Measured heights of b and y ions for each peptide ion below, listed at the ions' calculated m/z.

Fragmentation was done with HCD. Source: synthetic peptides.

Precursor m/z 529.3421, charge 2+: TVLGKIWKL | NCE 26
857.5607(100.0) <y7>; 201.1234(67.1) <b2>; 429.2840(38.5) <y7++>; 744.4767(33.3) <y6>; 446.2762(7.8) <y3>
478.8182(7.7) <y8++>; 314.2074(7.4) <b3>; 132.1019(7.4) <y1>; 798.4872(7.3) <b7>; 260.1969(6.8) <y2>
612.4079(5.1) <b6>; 463.7947(4.8) <b8++>; 559.3602(4.7) <y4>; 687.4552(3.0) <y5>; 499.3239(1.7) <b5>
956.6292(1.4) <y8>; 371.2289(1.4) <b4>; 372.7420(1.3) <y6++>; 926.5822(0.9) <b8>

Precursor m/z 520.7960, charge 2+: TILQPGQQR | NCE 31
585.3104(100.0) <y5>; 215.1390(33.9) <b2>; 826.4530(33.3) <y7>; 713.3689(21.4) <y6>; 328.2231(10.6) <b3>
293.1588(7.7) <y5++>; 175.1190(5.3) <y1>; 488.2576(4.3) <y4>; 456.2816(3.4) <b4>; 303.1775(2.3) <y2>
357.1881(1.2) <y6++>; 413.7301(1.1) <y7++>

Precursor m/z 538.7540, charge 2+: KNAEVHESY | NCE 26
448.2170(100.0) <b8++>; 404.7010(74.6) <b7++>; 948.4058(70.7) <y8>; 679.3522(33.9) <b6>; 808.3948(33.6) <b7>
269.1132(32.4) <y2>; 535.2147(22.8) <y4>; 340.1797(21.6) <b6++>; 542.2933(21.2) <b5>; 834.3629(19.0) <y7>
182.0812(17.4) <y1>; 634.2831(12.4) <y5>; 398.1558(7.0) <y3>; 443.2249(6.6) <b4>; 763.3257(6.3) <y6>

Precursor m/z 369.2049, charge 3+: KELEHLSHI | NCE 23
489.2562(100.0) <y8++>; 469.2769(50.8) <y4>; 487.7563(42.0) <b8++>; 132.1019(39.1) <y1>; 356.1928(34.2) <y3>
424.7349(32.2) <y7++>; 303.6715(28.1) <y5++>; 269.1608(17.2) <y2>; 319.1689(14.1) <b5++>; 606.3358(14.1) <y5>
500.2715(12.5) <b4>; 368.1928(12.4) <y6++>; 637.3304(10.8) <b5>; 837.4465(10.3) <b7>; 735.3784(10.3) <y6>
750.4145(5.5) <b6>; 371.2289(5.1) <b3>; 258.1448(2.7) <b2>; 419.2269(1.8) <b7++>; 235.1421(1.6) <y4++>

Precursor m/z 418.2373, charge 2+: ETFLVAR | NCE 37
345.2245(100.0) <y3>; 458.3085(85.6) <y4>; 175.1190(67.8) <y1>; 246.1561(57.3) <y2>; 605.3770(50.7) <y5>
706.4246(5.6) <y6>; 231.0975(4.0) <b2>; 229.6579(0.6) <y4++>

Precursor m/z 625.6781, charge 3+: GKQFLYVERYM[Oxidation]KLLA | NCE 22
845.4553(100.0) <y13++>; 781.4260(62.4) <y12++>; 186.1237(50.0) <b2>; 836.9476(24.9) <b13++>; 651.3497(20.8) <y10++>
707.8918(20.4) <y11++>; 314.1823(14.8) <b3>; 780.4056(7.5) <b12++>; 203.1390(7.0) <y2>; 574.3348(6.6) <b5>
461.2507(6.4) <b4>; 569.8181(6.0) <y9++>; 716.3581(4.7) <b11++>; 737.3981(4.7) <b6>; 836.4665(3.6) <b7>
561.3087(3.1) <b9++>; 520.2839(2.5) <y8++>; 455.7626(2.1) <y7++>

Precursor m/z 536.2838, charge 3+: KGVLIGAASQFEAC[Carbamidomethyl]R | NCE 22
682.2977(100.0) <y5>; 535.2293(74.1) <y4>; 406.1867(45.3) <y3>; 710.4559(45.2) <b8>; 341.6525(33.5) <y5++>
925.5466(29.4) <b10>; 639.4188(28.0) <b7>; 399.2476(26.8) <b9++>; 355.7316(21.1) <b8++>; 797.4880(16.4) <b9>
449.1978(16.0) <y7++>; 463.2769(15.5) <b10++>; 810.3563(13.5) <y6>; 320.2130(10.8) <b7++>; 601.3324(9.9) <b12++>
405.6818(9.5) <y6++>; 335.1496(9.3) <y2>; 175.1190(8.5) <y1>; 897.3883(6.9) <y7>; 285.1921(6.3) <b3>
398.2762(5.9) <b4>; 568.3817(5.9) <b6>; 548.7457(4.3) <y10++>

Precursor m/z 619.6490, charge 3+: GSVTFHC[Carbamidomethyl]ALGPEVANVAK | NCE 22
414.2347(100.0) <y8++>; 442.7455(61.0) <y9++>; 884.4836(35.2) <y9>; 973.4560(32.0) <b9>; 827.4622(30.8) <y8>
1030.4774(29.7) <b10>; 807.4089(29.1) <y15++>; 502.2984(16.9) <y5>; 601.3668(16.1) <y6>; 860.3719(13.7) <b8>
487.2317(11.3) <b9++>; 515.7424(10.9) <b10++>; 730.4094(10.2) <y7>; 628.7900(9.9) <b12++>; 856.9431(8.7) <y16++>
629.3042(8.7) <b6>; 499.2875(8.3) <y10++>; 756.8850(7.6) <y14++>; 820.3985(7.5) <b16++>; 430.6896(6.6) <b8++>
147.1128(4.8) <y1>; 431.2613(4.6) <y4>; 683.3508(4.4) <y13++>; 678.3243(4.4) <b13++>; 218.1499(3.1) <y2>
997.5677(2.7) <y10>; 244.1292(2.4) <b3>; 345.1768(2.4) <b4>; 564.2687(2.1) <b11++>; 713.8428(1.8) <b14++>
317.2183(1.8) <y3>; 145.0608(1.6) <b2>; 789.3348(1.1) <b7>; 1228.6354(0.9) <y12>; 1256.5729(0.9) <b12>
216.1343(0.8) <y4++>

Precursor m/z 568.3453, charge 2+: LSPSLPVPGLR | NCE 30
638.3984(100.0) <y6>; 468.2873(50.5) <y9++>; 201.1234(14.9) <b2>; 298.1761(13.8) <b3>; 175.1190(13.0) <y1>
935.5673(12.2) <y9>; 838.5145(11.5) <y8>; 751.4825(10.3) <y7>; 442.2773(8.7) <y4>; 376.2449(6.2) <y7++>
319.7029(4.6) <y6++>; 848.4876(4.6) <b9>

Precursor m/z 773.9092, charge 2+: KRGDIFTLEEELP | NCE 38
116.0706(100.0) <y1>; 457.2518(41.7) <b4>; 1060.5786(30.0) <b9>; 818.4519(28.7) <b7>; 1318.6637(27.0) <b11>
229.1547(25.7) <y2>; 931.5359(24.4) <b8>; 530.7929(23.4) <b9++>; 466.2716(23.3) <b8++>; 717.4042(22.6) <b6>
1189.6212(21.9) <b10>; 595.3142(20.6) <b10++>; 570.3358(17.2) <b5>; 409.7296(13.4) <b7++>; 659.8355(8.8) <b11++>
285.2033(6.0) <b2>; 342.2248(2.1) <b3>

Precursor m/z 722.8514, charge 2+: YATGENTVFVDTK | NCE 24
235.1077(100.0) <b2>; 605.8011(99.3) <y11++>; 609.3243(85.7) <y5>; 1210.5950(75.1) <y11>; 363.1874(65.0) <y3>
1109.5474(62.1) <y10>; 248.1605(57.6) <y2>; 923.4833(50.0) <y8>; 336.1554(36.1) <b3>; 462.2558(33.1) <y4>
708.3926(32.8) <y6>; 809.4404(28.1) <y7>; 1052.5259(17.1) <y9>; 522.2195(16.3) <b5>; 641.3197(13.3) <y12++>
147.1128(12.0) <y1>; 1281.6321(10.5) <y12>; 836.3785(8.5) <b8>; 737.3101(5.6) <b7>; 636.2624(5.5) <b6>
1197.5422(4.9) <b11>; 393.1768(4.8) <b4>; 1082.5153(4.7) <b10>; 983.4469(4.2) <b9>; 526.7666(2.4) <y9++>
555.2773(1.3) <y10++>; 1298.5900(1.1) <b12>

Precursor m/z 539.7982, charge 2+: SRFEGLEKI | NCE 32
819.3995(100.0) <b7>; 690.3569(40.0) <b6>; 947.4945(21.5) <b8>; 260.1969(18.0) <y2>; 577.2729(14.1) <b5>
520.2514(10.2) <b4>; 132.1019(9.4) <y1>; 474.2509(4.1) <b8++>; 244.1404(2.5) <b2>